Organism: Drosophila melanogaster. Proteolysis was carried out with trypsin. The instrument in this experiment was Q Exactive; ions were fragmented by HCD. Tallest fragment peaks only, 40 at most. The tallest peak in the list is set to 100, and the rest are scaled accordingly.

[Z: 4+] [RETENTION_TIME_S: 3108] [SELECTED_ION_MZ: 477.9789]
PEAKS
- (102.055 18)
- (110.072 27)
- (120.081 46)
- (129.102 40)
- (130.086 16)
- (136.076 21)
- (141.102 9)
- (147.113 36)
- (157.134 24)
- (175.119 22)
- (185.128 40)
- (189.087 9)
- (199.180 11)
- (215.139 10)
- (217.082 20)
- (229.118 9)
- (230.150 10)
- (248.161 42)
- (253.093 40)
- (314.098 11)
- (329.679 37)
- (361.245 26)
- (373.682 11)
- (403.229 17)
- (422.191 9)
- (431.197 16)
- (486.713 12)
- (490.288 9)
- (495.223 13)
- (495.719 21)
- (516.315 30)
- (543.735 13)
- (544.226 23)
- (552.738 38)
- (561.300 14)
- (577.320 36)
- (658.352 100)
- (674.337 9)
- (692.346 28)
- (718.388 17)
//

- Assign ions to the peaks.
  {"y2": 248.161, "b2": 253.093, "y1-H2O": 129.102, "b9^2": 552.738, "y5": 577.320, "y1": 147.113, "y6": 692.346, "imm. H": 110.072, "y3": 361.245, "b9-NH3^2": 544.226, "b8^2": 495.719, "internal SE": 217.082, "imm. E": 102.055, "b7^2": 431.197, "y1-NH3": 130.086, "b9-H2O^2": 543.735, "internal HIDE": 495.223, "b8-H2O^2": 486.713, "b6^2": 373.682, "internal LT": 215.139, "y2-H2O": 230.150, "y6-H2O": 674.337, "b7-H2O^2": 422.191, "internal SE-CO": 189.087, "internal ID": 229.118, "y4": 490.288}

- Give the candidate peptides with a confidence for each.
  DHKDHIDENLDSELTK (almost certain, 99%)

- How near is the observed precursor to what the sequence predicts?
  The m/z should be 477.9788 in theory, so the error is +0.2 ppm.

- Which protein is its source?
  IP09819p (Dmel\CG15602, Q4QQ70), residues 122 to 137.

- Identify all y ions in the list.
  y1, y2, y3, y4, y5 and y6.